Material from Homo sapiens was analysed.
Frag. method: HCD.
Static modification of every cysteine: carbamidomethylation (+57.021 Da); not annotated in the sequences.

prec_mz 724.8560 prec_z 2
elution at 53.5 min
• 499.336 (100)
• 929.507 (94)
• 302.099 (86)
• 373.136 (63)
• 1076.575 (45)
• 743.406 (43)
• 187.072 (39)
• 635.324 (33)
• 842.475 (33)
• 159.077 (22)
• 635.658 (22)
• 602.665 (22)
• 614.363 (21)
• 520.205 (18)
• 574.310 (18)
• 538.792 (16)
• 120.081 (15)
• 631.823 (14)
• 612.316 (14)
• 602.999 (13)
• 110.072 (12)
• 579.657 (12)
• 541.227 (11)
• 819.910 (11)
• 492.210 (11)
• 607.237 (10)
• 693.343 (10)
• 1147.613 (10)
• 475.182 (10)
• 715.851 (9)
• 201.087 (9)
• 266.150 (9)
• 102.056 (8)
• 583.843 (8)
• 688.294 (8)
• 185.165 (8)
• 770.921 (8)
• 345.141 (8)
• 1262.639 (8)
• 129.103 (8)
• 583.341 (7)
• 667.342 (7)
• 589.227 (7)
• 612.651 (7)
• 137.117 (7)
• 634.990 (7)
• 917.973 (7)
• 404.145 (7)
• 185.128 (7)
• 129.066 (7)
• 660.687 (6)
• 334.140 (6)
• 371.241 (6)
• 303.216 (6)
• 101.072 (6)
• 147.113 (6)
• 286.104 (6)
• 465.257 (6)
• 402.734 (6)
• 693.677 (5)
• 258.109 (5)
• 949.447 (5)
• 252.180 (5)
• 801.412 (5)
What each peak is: 499.34: y4+ | 929.51: y8+ | 302.10: b3+ | 373.14: b4+ | 1076.58: y9+ | 743.41: y6+ | 187.07: b2+ | 842.48: y7+ | 159.08: a2+ | 614.36: y5+ | 520.21: b5+ | 574.31: y10++ | 538.79: y9++ | 120.08: imm F | 631.82: y11++ | 492.21: a5+ | 607.24: b6+ | 1147.61: y10+ | 715.85: precursor-H2O++ | 102.06: imm E | 688.29: b7-H2O+ | 345.14: a4+ | 1262.64: y11+ | 129.10: y1-H2O+ | 667.34: y12++ | 589.23: b6-H2O+ | 334.14: internal DAF | 303.22: y2+ | 147.11: y1+ | 465.26: y8++ | 258.11: internal ADA
Interpretation: DADAFSVEDPVRK (confident, 99%)
Modifications: none; Monoisotopic mass: 1447.6943 Da; Cleavages seen: 11 of 12